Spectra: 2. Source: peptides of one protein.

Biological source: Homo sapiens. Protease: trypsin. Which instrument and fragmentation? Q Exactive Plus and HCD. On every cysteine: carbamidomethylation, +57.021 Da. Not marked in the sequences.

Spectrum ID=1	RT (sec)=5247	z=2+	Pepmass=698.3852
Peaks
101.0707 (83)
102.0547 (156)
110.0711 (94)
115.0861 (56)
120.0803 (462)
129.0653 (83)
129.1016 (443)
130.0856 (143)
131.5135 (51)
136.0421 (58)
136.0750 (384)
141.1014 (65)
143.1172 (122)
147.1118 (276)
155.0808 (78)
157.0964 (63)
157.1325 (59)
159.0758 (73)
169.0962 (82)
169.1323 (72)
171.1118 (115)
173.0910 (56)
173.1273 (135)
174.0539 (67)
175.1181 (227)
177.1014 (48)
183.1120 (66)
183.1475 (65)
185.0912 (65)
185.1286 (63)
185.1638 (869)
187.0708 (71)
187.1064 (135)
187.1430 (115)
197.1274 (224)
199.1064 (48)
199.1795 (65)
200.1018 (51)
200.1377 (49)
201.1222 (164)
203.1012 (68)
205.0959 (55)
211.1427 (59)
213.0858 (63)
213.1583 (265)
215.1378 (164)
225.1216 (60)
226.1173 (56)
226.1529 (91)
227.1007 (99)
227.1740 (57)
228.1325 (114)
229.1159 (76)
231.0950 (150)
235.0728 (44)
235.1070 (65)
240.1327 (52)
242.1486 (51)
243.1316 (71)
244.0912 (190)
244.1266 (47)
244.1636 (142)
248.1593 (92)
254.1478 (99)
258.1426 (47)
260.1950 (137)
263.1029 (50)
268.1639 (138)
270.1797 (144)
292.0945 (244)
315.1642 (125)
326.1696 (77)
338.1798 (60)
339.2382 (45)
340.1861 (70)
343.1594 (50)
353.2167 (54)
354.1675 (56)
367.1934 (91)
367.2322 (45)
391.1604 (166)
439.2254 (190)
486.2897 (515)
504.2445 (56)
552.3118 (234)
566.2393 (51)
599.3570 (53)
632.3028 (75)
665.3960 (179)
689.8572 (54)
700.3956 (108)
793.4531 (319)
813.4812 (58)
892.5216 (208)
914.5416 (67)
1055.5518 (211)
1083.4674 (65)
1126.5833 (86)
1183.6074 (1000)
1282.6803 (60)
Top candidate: IVGAM[+31.9898]VQIITYR
How sure: good, 90%
Fragment matches: {"immonium Q": 101.0707, "immonium Y": 136.0750, "y_1": 175.1181, "a_2": 185.1638, "b_2": 213.1583, "internal VGA": 228.1325, "b_3": 270.1797, "internal GAM[+31.9898]": 292.0945, "y_2": 338.1798, "internal M[+31.9898]VQ": 391.1604, "y_3": 439.2254, "b_5": 504.2445, "y_4": 552.3118, "y_5": 665.3960, "y_6": 793.4531, "y_7": 892.5216, "y_8": 1055.5518, "y_9": 1126.5833, "y_10": 1183.6074, "y_11": 1282.6803}

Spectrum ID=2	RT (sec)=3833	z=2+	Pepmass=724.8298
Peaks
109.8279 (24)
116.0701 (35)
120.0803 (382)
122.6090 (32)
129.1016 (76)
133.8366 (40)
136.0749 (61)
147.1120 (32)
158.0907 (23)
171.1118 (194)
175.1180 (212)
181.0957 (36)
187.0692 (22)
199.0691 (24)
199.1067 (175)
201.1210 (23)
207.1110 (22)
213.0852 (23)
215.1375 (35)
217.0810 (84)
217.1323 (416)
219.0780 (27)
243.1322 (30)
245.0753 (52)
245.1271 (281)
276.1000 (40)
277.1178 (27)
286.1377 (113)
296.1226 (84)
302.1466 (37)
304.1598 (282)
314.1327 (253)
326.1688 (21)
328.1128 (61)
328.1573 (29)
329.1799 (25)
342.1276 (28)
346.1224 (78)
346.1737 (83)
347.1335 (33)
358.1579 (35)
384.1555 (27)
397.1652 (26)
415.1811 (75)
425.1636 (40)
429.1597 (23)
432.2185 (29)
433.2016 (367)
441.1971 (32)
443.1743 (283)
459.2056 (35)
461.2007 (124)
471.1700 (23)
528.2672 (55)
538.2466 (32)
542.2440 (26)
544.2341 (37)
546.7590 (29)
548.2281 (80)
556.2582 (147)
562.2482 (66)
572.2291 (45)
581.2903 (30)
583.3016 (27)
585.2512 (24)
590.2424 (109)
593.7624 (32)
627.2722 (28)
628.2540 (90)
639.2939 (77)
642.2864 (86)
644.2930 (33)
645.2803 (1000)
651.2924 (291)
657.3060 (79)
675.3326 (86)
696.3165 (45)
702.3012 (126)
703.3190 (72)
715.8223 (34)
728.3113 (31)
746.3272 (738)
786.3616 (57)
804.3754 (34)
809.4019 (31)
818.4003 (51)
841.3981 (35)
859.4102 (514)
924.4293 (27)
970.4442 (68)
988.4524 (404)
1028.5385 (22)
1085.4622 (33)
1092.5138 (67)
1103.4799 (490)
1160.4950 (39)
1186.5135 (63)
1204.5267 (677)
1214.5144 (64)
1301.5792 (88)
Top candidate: FPTDQ[+0.9840]LTPDQ[+0.9840]ER
How sure: firm, 99%
Fragment matches: {"immonium F": 120.0803, "y_1-NH3": 158.0907, "internal PT-CO": 171.1118, "y_1": 175.1180, "internal PT-H2O": 181.0957, "internal TD-H2O": 199.0691, "internal PT": 199.1067, "internal PD": 213.0852, "internal LT": 215.1375, "internal TD": 217.0810, "a_2": 217.1323, "internal Q[+0.9840]L": 243.1322, "internal DQ[+0.9840]": 245.0753, "b_2": 245.1271, "internal PTD-H2O": 296.1226, "y_2": 304.1598, "internal PTD": 314.1327, "internal TDQ[+0.9840]-H2O": 328.1128, "internal PDQ[+0.9840]": 342.1276, "internal TDQ[+0.9840]": 346.1224, "b_3": 346.1737, "internal DQ[+0.9840]L": 358.1579, "y_3": 433.2016, "internal PTDQ[+0.9840]": 443.1743, "internal TDQ[+0.9840]L": 459.2056, "b_4": 461.2007, "internal PDQ[+0.9840]E": 471.1700, "y_4": 548.2281, "internal PTDQ[+0.9840]L": 556.2582, "a_5": 562.2482, "b_5-H2O": 572.2291, "b_5": 590.2424, "y_10-H2O^2": 593.7624, "y_5-H2O": 627.2722, "y_5-NH3": 628.2540, "y_11-H2O^2": 642.2864, "y_5": 645.2803, "y_11^2": 651.2924, "internal PTDQ[+0.9840]LT": 657.3060, "a_6": 675.3326, "b_6": 703.3190, "p-H2O^2": 715.8223, "y_6-H2O": 728.3113, "y_6": 746.3272, "b_7-H2O": 786.3616, "b_7": 804.3754, "y_7-H2O": 841.3981, "y_7": 859.4102, "y_8-H2O": 970.4442, "y_8": 988.4524, "y_9-H2O": 1085.4622, "y_9": 1103.4799, "y_10-H2O": 1186.5135, "y_10": 1204.5267, "y_11": 1301.5792}

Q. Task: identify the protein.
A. Myeloperoxidase (MPO, P05164).

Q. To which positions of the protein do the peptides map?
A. FPTDQLTPDQER (237-248), IVGAMVQIITYR (449-460).

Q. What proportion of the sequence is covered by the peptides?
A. The peptides include 24 of the 745 residues of the protein (3%).